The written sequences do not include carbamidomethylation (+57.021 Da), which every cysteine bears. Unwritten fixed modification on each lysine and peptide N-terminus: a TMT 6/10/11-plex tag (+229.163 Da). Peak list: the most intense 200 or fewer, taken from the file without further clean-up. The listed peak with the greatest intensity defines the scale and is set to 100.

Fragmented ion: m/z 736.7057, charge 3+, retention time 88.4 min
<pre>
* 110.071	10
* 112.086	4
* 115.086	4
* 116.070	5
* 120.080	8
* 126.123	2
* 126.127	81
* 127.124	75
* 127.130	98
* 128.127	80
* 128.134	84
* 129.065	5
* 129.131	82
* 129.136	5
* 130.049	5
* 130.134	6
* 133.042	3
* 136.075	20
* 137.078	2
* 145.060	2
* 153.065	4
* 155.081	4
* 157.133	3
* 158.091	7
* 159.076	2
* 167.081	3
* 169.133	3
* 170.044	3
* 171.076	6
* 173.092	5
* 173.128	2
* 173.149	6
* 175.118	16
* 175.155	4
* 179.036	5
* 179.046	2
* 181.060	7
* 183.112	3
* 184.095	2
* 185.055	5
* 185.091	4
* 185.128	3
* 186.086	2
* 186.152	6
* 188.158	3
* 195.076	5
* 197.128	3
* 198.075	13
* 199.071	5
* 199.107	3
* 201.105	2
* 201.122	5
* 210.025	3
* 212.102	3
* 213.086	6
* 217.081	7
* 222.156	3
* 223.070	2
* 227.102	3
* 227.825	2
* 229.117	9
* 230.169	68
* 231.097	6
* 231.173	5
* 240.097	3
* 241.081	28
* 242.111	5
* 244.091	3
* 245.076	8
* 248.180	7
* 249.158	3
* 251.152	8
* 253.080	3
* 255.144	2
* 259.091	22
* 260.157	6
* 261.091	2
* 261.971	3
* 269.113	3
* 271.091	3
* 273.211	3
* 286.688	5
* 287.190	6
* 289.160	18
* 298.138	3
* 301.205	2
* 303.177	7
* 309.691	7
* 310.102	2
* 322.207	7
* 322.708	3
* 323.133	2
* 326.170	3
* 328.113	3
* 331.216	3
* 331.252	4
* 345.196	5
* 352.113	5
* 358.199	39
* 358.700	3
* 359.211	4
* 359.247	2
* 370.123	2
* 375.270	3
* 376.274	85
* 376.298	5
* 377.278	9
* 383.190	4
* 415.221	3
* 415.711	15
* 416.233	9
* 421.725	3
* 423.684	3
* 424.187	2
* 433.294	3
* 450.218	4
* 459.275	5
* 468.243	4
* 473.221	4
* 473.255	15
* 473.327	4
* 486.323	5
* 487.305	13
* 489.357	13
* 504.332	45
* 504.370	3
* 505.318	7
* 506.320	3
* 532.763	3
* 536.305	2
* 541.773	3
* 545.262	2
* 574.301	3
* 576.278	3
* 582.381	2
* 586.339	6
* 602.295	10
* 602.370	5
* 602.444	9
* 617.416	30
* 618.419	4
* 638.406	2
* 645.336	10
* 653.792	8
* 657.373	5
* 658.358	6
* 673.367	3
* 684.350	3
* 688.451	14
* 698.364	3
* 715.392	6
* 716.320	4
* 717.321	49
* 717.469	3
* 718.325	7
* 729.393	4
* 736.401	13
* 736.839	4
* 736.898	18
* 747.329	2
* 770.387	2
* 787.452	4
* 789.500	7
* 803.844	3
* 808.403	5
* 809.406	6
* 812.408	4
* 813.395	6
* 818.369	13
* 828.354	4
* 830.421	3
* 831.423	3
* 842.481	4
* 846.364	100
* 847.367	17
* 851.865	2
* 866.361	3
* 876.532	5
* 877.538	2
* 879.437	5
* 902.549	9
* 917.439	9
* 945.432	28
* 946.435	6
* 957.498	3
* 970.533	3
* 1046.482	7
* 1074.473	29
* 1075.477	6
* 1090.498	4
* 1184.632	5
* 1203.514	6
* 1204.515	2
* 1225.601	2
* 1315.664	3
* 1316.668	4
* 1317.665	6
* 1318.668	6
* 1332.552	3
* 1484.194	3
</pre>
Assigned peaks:
ion	m/z
y1	376.274
y2	504.332
y3	617.416
y4	688.451
y5	789.500
y6	876.532
b1	287.190
b2	416.233
b3	473.255
b4	602.295
b5	717.321
b6	846.364
b7	945.432
b8	1074.473
b9	1203.514
b10	1332.552
y1-NH3	359.247
y2-H2O	486.323
y2-NH3	487.305
b6-H2O	828.354
a4	574.301
a6	818.369
a7	917.439
a8	1046.482
internal-TA-H2O	155.081
internal-AL-CO	157.133
internal-TA	173.092
internal-AL	185.128
internal-ES-H2O	199.071
internal-EV-CO	201.122
internal-ES	217.081
internal-EV	229.117
internal-EE-CO	231.097
internal-EE-H2O	241.081
internal-ED	245.076
internal-EE	259.091
cleaved tag	230.169
reporter	126.123
reporter	126.127
reporter	127.124
reporter	127.130
reporter	128.127
reporter	128.134
reporter	129.131
reporter	129.136
reporter	130.134
cleaved tag+i	231.173
y1+i	377.278
y3+i	618.419
b5+i	718.325
b6+i	847.367
y6+i	877.538
b7+i	946.435
b8+i	1075.477
b9+i	1204.515
Peptide: GEGEDEVEEESTALQK (secure, 99%)
Modifications: only the fixed ones | Formula: C86[13C]8H152N20[15N]2O38 | Precursor mass error: +4.8 ppm | Explained intensity: 64% | Protein's organism: Homo sapiens | Precursor neutral mass: 2207.095 Da

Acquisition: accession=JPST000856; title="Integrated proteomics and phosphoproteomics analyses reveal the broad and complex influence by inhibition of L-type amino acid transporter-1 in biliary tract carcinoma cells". This sample is of Homo sapiens origin. Conditions of this sample: strain: HuCCT1; material: biliary tract cancer cells; extract: whole proteome. Digest: trypsin. The data come from Q Exactive.